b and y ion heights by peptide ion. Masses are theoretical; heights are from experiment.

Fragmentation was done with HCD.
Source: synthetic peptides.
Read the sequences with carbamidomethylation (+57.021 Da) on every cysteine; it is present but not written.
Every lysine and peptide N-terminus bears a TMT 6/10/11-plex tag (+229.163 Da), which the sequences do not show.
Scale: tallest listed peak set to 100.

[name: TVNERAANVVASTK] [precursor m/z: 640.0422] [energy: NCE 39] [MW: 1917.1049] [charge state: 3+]
#mass/charge rel_int annotation
331.22 17 b(1)
376.28 40 y(1)
415.24 21 b(5)++
430.29 14 b(2)
450.76 4 b(6)++
477.32 25 y(2)
486.28 5 b(7)++
543.30 46 b(8)++
544.33 17 b(3)
545.33 4 y(9)++
564.36 57 y(3)
592.83 35 b(9)++
623.38 20 y(10)++
635.39 100 y(4)
642.37 38 b(10)++
673.37 17 b(4)
677.89 22 b(11)++
721.40 12 b(12)++
734.46 46 y(5)
744.92 7 y(12)++
771.93 5 b(13)++
794.45 13 y(13)++
829.47 2 b(5)
833.53 9 y(6)
947.57 6 y(7)
1018.61 3 y(8)
1085.59 3 b(8)
1089.65 5 y(9)
1184.66 4 b(9)
1283.73 3 b(10)
1354.76 4 b(11)
END

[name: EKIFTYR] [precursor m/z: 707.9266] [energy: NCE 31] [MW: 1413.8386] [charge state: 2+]
#mass/charge rel_int annotation
175.12 100 y(1)
338.18 18 y(2)
359.21 17 b(1)
439.23 10 y(3)
488.82 13 b(4)++
528.82 58 y(6)++
539.34 31 b(5)++
586.30 13 y(4)
620.87 29 b(6)++
716.47 13 b(2)
829.55 11 b(3)
976.62 13 b(4)
1056.64 21 y(6)
1077.67 26 b(5)
1240.73 63 b(6)
END

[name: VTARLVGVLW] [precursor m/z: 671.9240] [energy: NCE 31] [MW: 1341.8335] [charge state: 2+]
#mass/charge rel_int annotation
205.10 29 y(1)
318.18 29 y(2)
329.24 14 b(1)
513.34 43 b(8)++
569.88 100 b(9)++
1014.61 43 y(9)
1025.67 29 b(8)
1138.75 14 b(9)
END

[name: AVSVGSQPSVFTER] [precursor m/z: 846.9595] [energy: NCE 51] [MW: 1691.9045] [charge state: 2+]
#mass/charge rel_int annotation
175.12 46 y(1)
301.21 100 b(1)
304.16 7 y(2)
400.28 45 b(2)
405.21 3 y(3)
487.31 54 b(3)
552.28 2 y(4)
586.38 15 b(4)
643.40 23 b(5)
730.43 9 b(6)
835.43 3 y(7)
858.49 3 b(7)
END

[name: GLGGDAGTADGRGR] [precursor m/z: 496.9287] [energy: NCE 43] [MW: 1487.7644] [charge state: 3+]
#mass/charge rel_int annotation
175.12 9 y(1)
194.62 1 y(3)++
223.14 100 y(4)++
232.14 15 y(2)
280.65 4 y(5)++
287.19 15 b(1)
316.17 4 y(6)++
366.69 5 y(7)++
395.20 7 y(8)++
400.28 13 b(2)
430.72 45 y(9)++
445.26 12 y(4)
457.30 12 b(3)
514.32 17 b(4)
545.26 5 y(12)++
560.29 2 y(5)
601.80 2 y(13)++
629.35 66 b(5)
657.83 2 b(13)++
700.38 6 b(6)
757.40 9 b(7)
1044.52 2 b(10)
END

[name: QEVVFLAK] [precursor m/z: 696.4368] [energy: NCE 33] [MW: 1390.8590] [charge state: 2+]
#mass/charge rel_int annotation
358.23 51 b(1)
376.28 67 y(1)
447.31 66 y(2)
487.27 93 b(2)
560.40 47 y(3)
586.34 100 b(3)
685.41 82 b(4)
707.47 92 y(4)
806.53 75 y(5)
832.48 82 b(5)
905.60 48 y(6)
945.56 58 b(6)
1016.60 38 b(7)
1034.64 52 y(7)
END

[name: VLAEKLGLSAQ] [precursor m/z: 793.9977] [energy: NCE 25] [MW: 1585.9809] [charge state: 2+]
#mass/charge rel_int annotation
147.08 19 y(1)
329.24 23 b(1)
418.23 6 y(4)
442.32 13 b(2)
475.25 7 y(5)
513.36 11 b(3)
556.88 18 b(6)++
585.39 13 b(7)++
641.93 47 b(8)++
685.44 34 b(9)++
720.96 100 b(10)++
945.59 6 y(7)
999.66 8 b(5)
1074.64 7 y(8)
1112.74 12 b(6)
1145.67 9 y(9)
1258.76 21 y(10)
END

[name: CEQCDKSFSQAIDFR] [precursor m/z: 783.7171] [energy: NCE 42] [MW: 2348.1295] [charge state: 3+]
#mass/charge rel_int annotation
175.12 25 y(1)
322.19 100 y(2)
390.20 10 b(1)
437.21 2 y(3)
519.24 6 b(2)
621.34 1 y(5)
640.31 3 b(6)++
647.30 5 b(3)
683.83 4 b(7)++
714.40 4 y(10)++
757.36 3 b(8)++
800.88 2 b(9)++
807.33 2 b(4)
836.43 2 y(7)
864.91 4 b(10)++
900.43 1 b(11)++
922.36 10 b(5)
1014.48 1 b(13)++
1070.53 2 y(9)
END

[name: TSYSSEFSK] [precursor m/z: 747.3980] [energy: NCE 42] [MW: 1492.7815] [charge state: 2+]
#mass/charge rel_int annotation
331.22 96 b(1)
376.28 100 y(1)
418.25 95 b(2)
463.31 89 y(2)
581.31 56 b(3)
610.38 70 y(3)
668.35 52 b(4)
739.42 21 y(4)
755.38 36 b(5)
826.45 39 y(5)
884.42 84 b(6)
913.48 39 y(6)
1031.49 25 b(7)
1076.55 15 y(7)
1118.52 14 b(8)
1163.58 25 y(8)
END

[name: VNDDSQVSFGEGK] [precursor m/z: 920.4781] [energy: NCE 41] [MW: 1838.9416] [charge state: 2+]
#mass/charge rel_int annotation
329.24 86 b(1)
376.28 44 y(1)
433.30 100 y(2)
443.28 35 b(2)
558.31 75 b(3)
562.34 17 y(3)
619.36 46 y(4)
673.34 86 b(4)
699.34 3 y(11)++
760.37 26 b(5)
766.43 23 y(5)
853.46 39 y(6)
888.43 50 b(6)
952.53 12 y(7)
987.49 15 b(7)
1074.53 9 b(8)
1080.59 2 y(8)
1167.62 7 y(9)
1221.59 3 b(9)
1278.62 2 b(10)
1282.65 3 y(10)
1407.66 2 b(11)
END

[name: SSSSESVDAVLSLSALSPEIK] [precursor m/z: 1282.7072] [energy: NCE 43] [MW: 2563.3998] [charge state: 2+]
#mass/charge rel_int annotation
317.20 13 b(1)
376.28 66 y(1)
404.23 10 b(2)
489.36 42 y(2)
491.27 20 b(3)
578.30 25 b(4)
618.40 7 y(3)
707.34 46 b(5)
715.46 76 y(4)
794.37 38 b(6)
802.49 29 y(5)
893.44 17 b(7)
915.57 9 y(6)
1008.47 100 b(8)
1079.51 52 b(9)
1178.57 38 b(10)
1291.66 10 b(11)
END

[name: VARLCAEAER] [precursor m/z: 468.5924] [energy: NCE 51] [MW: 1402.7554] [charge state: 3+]
#mass/charge rel_int annotation
175.12 100 y(1)
278.69 13 b(3)++
304.16 7 y(2)
329.24 65 b(1)
335.23 3 b(4)++
375.20 30 y(3)
400.28 40 b(2)
415.25 10 b(5)++
450.77 2 b(6)++
504.24 13 y(4)
515.29 4 b(7)++
538.27 2 y(9)++
556.38 1 b(3)
575.28 19 y(5)
669.46 2 b(4)
735.31 17 y(6)
829.49 2 b(5)
848.39 9 y(7)
1029.57 2 b(7)
END

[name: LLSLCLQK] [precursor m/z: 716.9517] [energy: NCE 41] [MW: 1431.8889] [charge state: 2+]
#mass/charge rel_int annotation
343.25 100 b(1)
376.28 47 y(1)
456.34 47 b(2)
504.33 32 y(2)
543.37 53 b(3)
617.42 22 y(3)
656.45 23 b(4)
777.45 28 y(4)
816.49 35 b(5)
890.53 12 y(5)
929.57 12 b(6)
977.57 23 y(6)
1057.63 8 b(7)
1090.65 17 y(7)
END